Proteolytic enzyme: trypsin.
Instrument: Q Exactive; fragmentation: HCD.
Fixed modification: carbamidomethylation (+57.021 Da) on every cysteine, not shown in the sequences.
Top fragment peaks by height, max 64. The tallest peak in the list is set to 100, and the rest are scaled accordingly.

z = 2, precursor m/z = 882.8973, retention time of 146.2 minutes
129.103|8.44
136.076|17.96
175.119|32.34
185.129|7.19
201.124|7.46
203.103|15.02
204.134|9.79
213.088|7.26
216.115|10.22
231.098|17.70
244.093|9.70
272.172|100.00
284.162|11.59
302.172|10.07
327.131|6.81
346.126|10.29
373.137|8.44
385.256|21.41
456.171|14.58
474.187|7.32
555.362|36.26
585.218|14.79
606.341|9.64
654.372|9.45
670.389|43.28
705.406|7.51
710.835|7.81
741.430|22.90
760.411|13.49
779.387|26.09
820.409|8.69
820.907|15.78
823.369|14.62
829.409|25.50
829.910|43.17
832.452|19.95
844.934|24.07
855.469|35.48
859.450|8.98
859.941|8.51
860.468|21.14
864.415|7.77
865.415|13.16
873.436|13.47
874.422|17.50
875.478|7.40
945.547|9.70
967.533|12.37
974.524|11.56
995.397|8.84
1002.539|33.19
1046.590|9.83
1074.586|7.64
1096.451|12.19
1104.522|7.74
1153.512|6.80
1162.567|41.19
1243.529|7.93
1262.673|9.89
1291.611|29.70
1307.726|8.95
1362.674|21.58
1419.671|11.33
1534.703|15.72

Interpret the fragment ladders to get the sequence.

Neutral precursor mass: 1763.780 Da, from m/z 882.8973 at charge 2+.

y ladder (C-terminus first), start = water + proton (19.018):
y1 175.119: +156.101 = R
y2 272.172: +97.053 = P
y3 385.256: +113.084 = L/I
y5 555.362: +170.106 = perhaps A + V, or G + L/I (order unknown)
y6 670.389: +115.027 = a mass that would fit D
y7 741.430: +71.041 = A
y8 855.469: +114.039 = N
y9 1002.539: +147.070 = F
y10 1162.567: +160.028 = C(+57.02)
y11 1291.611: +129.044 = E
y(n) 1419.671: +128.060 = perhaps Q, or A + G (order unknown)
y(n) 1534.703: +115.032 = D
How far from the last y ion to MH+? 230.08 = perhaps E + T (order unknown)

We read the b series from the N-terminus, starting from a proton (1.007):
b2 231.098: +230.091 = perhaps E + T, or M + V (order unknown)
b3 346.126: +115.028 = D
b(n) 474.187: +128.061 = perhaps Q, or A + G (order unknown)

These singly charged ions give only part of the sequence: <gap 230.091>D<gap 128.061>ECFNA<gap 115.027><gap 170.106>LPR. I and L are not distinguished.

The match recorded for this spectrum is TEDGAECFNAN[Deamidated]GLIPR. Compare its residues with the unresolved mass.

230.091 Da is TE, whose residues add up to 230.090.
128.061 Da is GA, whose residues add up to 128.059.
115.027 Da is N[Deamidated], whose residues add up to 115.027.
170.106 Da is GL, whose residues add up to 170.106.
Whole peptide: calculated 1763.778 Da, measured 1763.780.

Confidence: very strong
Peak assignments: y2 at 272.172; y6 at 670.389; y10 at 1162.567; y5 at 555.362; y8 at 855.469; y9 at 1002.539; y1 at 175.119; y11 at 1291.611; y7 at 741.430; y3 at 385.256; b2 at 231.098; y14 at 1534.703; a2 at 203.103; b6-H2O at 585.218; y15-H2O^2 at 823.369; b5-H2O at 456.171; y13 at 1419.671; b3 at 346.126; internal-DGA at 244.093; internal-EDGA at 373.137; b5 at 474.187; b2-H2O at 213.088